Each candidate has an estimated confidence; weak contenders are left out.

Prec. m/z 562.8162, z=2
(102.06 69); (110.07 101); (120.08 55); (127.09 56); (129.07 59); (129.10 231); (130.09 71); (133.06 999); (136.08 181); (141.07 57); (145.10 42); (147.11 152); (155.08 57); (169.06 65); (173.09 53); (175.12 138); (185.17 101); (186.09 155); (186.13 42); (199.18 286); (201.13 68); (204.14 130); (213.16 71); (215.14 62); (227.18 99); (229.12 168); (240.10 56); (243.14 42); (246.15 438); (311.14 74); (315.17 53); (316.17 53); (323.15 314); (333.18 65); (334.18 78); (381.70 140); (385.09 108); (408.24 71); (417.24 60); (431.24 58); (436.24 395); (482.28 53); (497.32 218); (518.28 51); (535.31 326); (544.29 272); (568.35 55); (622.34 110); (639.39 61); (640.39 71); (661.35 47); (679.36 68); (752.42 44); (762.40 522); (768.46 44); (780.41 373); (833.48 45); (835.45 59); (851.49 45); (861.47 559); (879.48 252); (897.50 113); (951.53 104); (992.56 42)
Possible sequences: {"ANHIVSGTVIN": "firm, 99%"}
Modifications: none
Formula: C48H81N15O16
Neutral mass: 1123.618 Da
Order not shown by the fragments: A1-N2
Assignments: immonium H = 110.07, y(1) = 133.06, b(2)-NH3 = 169.06, IV-CO internal = 185.17, b(2) = 186.09, TV internal = 201.13, IV internal = 213.16, y(2)-NH3 = 229.12, y(2) = 246.15, b(3) = 323.15, b(8)-H2O++ = 381.70, a(4) = 408.24, b(9)-H2O++ = 431.24, b(4) = 436.24, b(5)-NH3 = 518.28, b(5) = 535.31, b(6) = 622.34, b(7)-H2O = 661.35, b(7) = 679.36, b(8)-H2O = 762.40, b(8) = 780.41, a(9) = 851.49, b(9)-H2O = 861.47, b(9) = 879.48, b(10) = 992.56

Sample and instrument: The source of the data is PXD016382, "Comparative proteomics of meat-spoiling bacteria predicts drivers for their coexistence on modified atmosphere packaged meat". Experimental condition: material: bacterial cells; medium: meat simulation medium; time: exponential growth phase. Peptides were generated by digestion with trypsin. Fragmentation: HCD; instrument: Q Exactive HF-X.